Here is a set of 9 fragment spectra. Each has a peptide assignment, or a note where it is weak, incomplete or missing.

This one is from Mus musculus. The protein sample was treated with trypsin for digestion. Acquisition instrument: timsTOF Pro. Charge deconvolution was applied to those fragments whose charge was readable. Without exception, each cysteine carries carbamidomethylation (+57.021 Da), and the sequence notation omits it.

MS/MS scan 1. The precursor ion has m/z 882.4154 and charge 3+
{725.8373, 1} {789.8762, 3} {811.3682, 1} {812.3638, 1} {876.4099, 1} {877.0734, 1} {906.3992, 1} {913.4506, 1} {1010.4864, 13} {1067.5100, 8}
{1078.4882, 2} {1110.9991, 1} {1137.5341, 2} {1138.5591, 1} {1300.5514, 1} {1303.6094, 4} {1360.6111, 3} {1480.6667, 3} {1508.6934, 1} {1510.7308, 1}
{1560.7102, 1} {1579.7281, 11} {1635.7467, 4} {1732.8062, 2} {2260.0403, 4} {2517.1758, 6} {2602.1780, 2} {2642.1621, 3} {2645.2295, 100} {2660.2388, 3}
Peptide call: GAPGDRGEAGPP[+15.9949]GPAGFAGPP[+15.9949]GADGQPGAK (very weak, 15%) or GAPGDRGEAGPP[+15.9949]GPAGFAGPPGADGQP[+15.9949]GAK (very weak, 15%)
Same sequence; the site is what is uncertain.
Peak labels under the best match: {"b18 2+": 789.8762, "b9": 811.3682, "precursor-H2O 3+": 876.4099, "y10": 913.4506, "y11": 1010.4864, "y12": 1067.5100, "b12": 1078.4882, "b26 2+": 1137.5341, "y13": 1138.5591, "b15": 1303.6094, "b16": 1360.6111, "y17": 1510.7308, "b18-H2O": 1560.7102, "b19": 1635.7467, "b20": 1732.8062, "y28": 2517.1758, "precursor": 2645.2295}

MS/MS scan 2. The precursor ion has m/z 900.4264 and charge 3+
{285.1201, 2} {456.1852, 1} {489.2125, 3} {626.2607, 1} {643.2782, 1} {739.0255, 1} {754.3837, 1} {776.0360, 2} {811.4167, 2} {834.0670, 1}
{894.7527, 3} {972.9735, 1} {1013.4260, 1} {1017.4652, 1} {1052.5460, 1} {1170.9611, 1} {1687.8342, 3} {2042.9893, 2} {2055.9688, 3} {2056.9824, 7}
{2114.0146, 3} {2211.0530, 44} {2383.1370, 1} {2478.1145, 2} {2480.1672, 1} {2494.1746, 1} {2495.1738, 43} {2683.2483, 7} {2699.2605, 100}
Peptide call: GFP[+15.9949]GNPGP[+15.9949]P[+15.9949]GSP[+15.9949]GAAGHQGAIGSP[+15.9949]GPAGPR (very weak, 25%)
Peak labels: {"P[+15.9949]GN internal": 285.1201, "b5": 489.2125, "b7-NH3": 626.2607, "b7": 643.2782, "y8": 754.3837, "y9": 811.4167, "precursor-NH3 3+": 894.7527, "b11": 1013.4260, "y12": 1052.5460, "y23": 2056.9824, "y24": 2114.0146, "y25": 2211.0530, "y28-NH3": 2478.1145, "y28": 2495.1738, "precursor": 2699.2605}

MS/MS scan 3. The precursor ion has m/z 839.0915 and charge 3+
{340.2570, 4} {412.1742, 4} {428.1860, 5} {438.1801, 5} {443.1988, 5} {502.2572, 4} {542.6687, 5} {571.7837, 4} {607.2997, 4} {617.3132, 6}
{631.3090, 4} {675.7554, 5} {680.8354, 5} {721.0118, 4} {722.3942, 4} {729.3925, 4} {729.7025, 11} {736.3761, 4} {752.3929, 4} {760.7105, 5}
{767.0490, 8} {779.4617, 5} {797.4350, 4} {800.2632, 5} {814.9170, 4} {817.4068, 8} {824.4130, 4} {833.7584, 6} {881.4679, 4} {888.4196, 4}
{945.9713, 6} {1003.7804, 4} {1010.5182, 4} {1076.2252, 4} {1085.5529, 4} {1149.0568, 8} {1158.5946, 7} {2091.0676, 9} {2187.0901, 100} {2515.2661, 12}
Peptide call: no reliable match

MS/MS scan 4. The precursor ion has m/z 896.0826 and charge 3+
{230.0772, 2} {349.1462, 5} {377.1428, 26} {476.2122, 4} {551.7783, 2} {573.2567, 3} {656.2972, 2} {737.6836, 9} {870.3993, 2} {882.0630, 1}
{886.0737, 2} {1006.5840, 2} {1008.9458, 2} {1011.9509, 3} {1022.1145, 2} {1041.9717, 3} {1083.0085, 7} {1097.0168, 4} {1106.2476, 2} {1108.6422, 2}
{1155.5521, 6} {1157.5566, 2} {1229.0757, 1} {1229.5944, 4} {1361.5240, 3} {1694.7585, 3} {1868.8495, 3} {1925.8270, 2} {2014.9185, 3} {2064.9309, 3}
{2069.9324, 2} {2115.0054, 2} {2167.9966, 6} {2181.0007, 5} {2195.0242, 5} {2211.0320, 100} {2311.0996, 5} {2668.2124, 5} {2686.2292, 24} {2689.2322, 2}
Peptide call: NDFVPVFESSSNSMTFQIVTGLTK with a calcium ion in place of two protons (+37.947 Da); the site is not settled (weak, 40%)
Peak labels: {"b2": 230.0772, "a3": 349.1462, "b3": 377.1428, "b4": 476.2122, "b5": 573.2567, "y9": 1006.5840, "y20-H2O 2+": 1097.0168, "y21 2+": 1155.5521, "y22 2+": 1229.0757, "b12": 1361.5240, "y18": 2014.9185, "y20": 2211.0320, "precursor": 2686.2292}

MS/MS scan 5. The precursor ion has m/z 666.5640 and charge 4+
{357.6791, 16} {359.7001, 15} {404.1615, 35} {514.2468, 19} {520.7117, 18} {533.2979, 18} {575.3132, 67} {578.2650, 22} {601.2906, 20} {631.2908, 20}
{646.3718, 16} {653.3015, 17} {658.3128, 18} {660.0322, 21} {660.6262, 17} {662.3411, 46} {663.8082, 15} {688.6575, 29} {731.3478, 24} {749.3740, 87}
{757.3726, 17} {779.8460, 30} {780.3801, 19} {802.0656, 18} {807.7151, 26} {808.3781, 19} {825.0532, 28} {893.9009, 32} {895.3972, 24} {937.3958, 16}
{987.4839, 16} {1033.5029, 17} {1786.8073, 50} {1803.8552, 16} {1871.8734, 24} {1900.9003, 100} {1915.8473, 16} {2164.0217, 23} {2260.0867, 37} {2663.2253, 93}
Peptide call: DKCPVYPTELVFALDQSSGITER with a calcium ion in place of two protons (+37.947 Da); the site is not settled (weak, 40%)
Peak labels: {"b3": 404.1615, "y5": 575.3132, "y6": 662.3411, "y7": 749.3740, "b13 2+": 779.8460, "b15 2+": 893.9009, "b15": 1786.8073, "y16": 1803.8552, "y17": 1900.9003, "y20": 2260.0867, "precursor": 2663.2253}

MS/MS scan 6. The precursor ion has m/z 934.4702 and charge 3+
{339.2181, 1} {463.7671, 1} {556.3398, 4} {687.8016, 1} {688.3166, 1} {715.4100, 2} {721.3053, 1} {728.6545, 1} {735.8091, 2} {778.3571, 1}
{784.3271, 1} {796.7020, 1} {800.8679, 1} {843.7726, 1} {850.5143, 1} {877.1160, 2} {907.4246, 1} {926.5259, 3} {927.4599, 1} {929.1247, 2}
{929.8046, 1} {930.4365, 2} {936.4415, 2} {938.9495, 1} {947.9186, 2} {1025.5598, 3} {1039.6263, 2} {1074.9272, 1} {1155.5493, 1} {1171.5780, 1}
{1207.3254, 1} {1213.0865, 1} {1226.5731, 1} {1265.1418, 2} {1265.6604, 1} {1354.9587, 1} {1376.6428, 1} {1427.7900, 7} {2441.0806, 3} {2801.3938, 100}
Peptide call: LCYNSNHEN[+0.9840]LKPQYLEQLPAQLK (weak, 40%) or LCYNSN[+0.9840]HENLKPQYLEQLPAQLK (very weak, 10%) or LCYN[+0.9840]SNHENLKPQYLEQLPAQLK (very weak, 5%)
Same sequence; the site is what is uncertain.
Peak labels under the best match: {"y8 2+": 463.7671, "y5": 556.3398, "b11 2+": 687.8016, "y8": 926.5259, "y17 2+": 1025.5598, "y9": 1039.6263, "y12": 1427.7900, "precursor": 2801.3938}

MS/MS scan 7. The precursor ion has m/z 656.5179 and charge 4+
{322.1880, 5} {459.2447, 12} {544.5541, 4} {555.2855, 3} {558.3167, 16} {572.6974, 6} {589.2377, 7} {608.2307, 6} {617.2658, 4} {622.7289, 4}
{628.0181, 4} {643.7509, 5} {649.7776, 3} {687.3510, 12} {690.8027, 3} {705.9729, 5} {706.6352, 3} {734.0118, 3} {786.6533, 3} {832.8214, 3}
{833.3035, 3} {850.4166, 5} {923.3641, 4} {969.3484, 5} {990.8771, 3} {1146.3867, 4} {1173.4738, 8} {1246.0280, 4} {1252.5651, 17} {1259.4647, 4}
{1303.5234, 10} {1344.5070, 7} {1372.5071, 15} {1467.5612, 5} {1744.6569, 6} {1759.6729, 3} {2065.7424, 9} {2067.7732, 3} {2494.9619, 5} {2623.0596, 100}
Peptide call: DYNDPCLLDVEPGSCYEVHFR with a calcium ion in place of two protons (+37.947 Da) (unlocalised) (weak, 40%)
Peak labels: {"y2": 322.1880, "y3": 459.2447, "y4": 558.3167, "y10-H2O 2+": 617.2658, "y5": 687.3510, "y11 2+": 690.8027, "y6": 850.4166, "a11": 1344.5070, "b11": 1372.5071, "b17": 2065.7424, "precursor": 2623.0596}

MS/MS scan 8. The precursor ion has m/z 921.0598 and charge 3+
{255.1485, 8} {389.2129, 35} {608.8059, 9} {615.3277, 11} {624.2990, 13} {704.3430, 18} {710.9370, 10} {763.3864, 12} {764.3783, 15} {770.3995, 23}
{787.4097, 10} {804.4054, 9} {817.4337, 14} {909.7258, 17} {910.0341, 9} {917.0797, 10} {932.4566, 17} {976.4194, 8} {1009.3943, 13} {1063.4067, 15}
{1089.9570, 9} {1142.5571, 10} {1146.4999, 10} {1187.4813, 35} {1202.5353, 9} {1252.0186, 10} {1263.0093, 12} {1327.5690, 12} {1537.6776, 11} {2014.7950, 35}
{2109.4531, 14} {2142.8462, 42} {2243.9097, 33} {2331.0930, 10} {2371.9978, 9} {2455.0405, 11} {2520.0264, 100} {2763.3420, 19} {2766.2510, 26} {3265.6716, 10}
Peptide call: LQFMVQGCENM[+15.9949]CPSMN[+0.9840]LFSHGTR (strong, 85%)
Calculated monoisotopic mass: 2760.1587 Da; Explained intensity: 44%; Bonds covered: 9 of 22
Peak labels: {"b3": 389.2129, "y11 2+": 624.2990, "y6": 704.3430, "b7": 804.4054, "y7": 817.4337, "y8": 932.4566, "y18-NH3 2+": 1063.4067, "y21-NH3 2+": 1252.0186, "y17": 2014.7950, "y18": 2142.8462, "y21": 2520.0264}

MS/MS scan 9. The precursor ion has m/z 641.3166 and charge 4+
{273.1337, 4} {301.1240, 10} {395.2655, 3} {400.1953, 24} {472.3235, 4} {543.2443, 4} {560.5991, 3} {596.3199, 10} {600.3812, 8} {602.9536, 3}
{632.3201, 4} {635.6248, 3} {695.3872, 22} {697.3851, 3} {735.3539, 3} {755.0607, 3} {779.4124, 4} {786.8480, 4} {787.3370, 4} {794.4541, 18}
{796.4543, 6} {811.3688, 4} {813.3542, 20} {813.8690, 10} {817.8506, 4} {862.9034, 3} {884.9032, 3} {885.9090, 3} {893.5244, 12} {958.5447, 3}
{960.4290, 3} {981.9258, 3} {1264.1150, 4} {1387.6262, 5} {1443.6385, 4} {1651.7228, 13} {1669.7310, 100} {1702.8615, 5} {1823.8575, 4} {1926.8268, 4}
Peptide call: YHVPVVVVPEGSTSDTQEQAILR plus a calcium ion in place of two protons (+37.947 Da), site not determined (strong, 90%)
Peak labels: {"a2": 273.1337, "VPVV internal": 395.2655, "b3": 400.1953, "y4": 472.3235, "b5": 596.3199, "y5": 600.3812, "b6": 695.3872, "y14 2+": 786.8480, "b7": 794.4541, "y16 2+": 884.9032, "b8": 893.5244, "y13": 1443.6385, "y15-H2O": 1651.7228, "y15": 1669.7310}